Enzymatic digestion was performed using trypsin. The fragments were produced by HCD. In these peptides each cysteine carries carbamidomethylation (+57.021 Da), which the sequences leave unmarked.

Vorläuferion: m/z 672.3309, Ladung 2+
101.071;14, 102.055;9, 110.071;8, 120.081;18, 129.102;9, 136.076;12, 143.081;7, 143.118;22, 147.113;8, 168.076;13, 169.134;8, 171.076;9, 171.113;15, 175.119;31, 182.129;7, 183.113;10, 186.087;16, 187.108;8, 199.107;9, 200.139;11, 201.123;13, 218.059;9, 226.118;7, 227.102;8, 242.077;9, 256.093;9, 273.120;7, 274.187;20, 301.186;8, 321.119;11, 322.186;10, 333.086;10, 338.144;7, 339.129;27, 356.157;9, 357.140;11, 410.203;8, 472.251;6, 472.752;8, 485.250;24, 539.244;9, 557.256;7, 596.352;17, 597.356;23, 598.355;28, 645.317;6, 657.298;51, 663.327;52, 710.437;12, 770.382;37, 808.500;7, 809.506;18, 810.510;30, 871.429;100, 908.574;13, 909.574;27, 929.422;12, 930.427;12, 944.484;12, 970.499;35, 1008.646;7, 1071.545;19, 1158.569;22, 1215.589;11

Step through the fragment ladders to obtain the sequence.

Taking the precursor at m/z 672.3309 with its charge of 2+, we get a neutral mass of 1342.647 Da.

y ladder, starting at 19.018 for water plus a proton, read from the C-terminus:
y1 175.119: +156.101 = R
y3 485.250: +310.131 = a gap consistent with F + Y
y5 657.298: +172.048 = a gap consistent with D + G
y6 770.382: +113.084 = L/I
y7 871.429: +101.047 = T
y8 970.499: +99.070 = V
y9 1071.545: +101.046 = T
y10 1158.569: +87.024 = S
y11 1215.589: +57.020 = G
Gap from the last y ion to MH+: 128.07 = Q

For the b series, read from the N-terminus and start from a proton (1.007):
b2 186.087: +185.080 = a gap consistent with A + N, or G + Q
b3 273.120: +87.033 = S

These steps get as far as QGSTVTL<172.048><310.131>R, leaving the gaps open. L is written for L/I.

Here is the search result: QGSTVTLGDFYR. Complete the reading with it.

The gap of 172.048 is GD, calculated 172.048.
The gap of 310.131 is FY, calculated 310.132.
Its calculated mass is 1342.652 Da, and the precursor gives 1342.647.

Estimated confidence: 99%
Annotated peaks: a1 (101.071); F immonium (120.081); Y immonium (136.076); int. LG-CO (143.118); b2-H2O (168.076); int. LG (171.113); y1 (175.119); int. TV-H2O (183.113); b2 (186.087); int. TV (201.123); b3-NH3 (256.093); b3 (273.120); b4-H2O (356.157); b4-NH3 (357.140); y3 (485.250); b6-NH3 (557.256); y5 (657.298); prec-H2O++ (663.327); y6 (770.382); y7 (871.429); y8 (970.499); y9 (1071.545); y10 (1158.569); y11 (1215.589)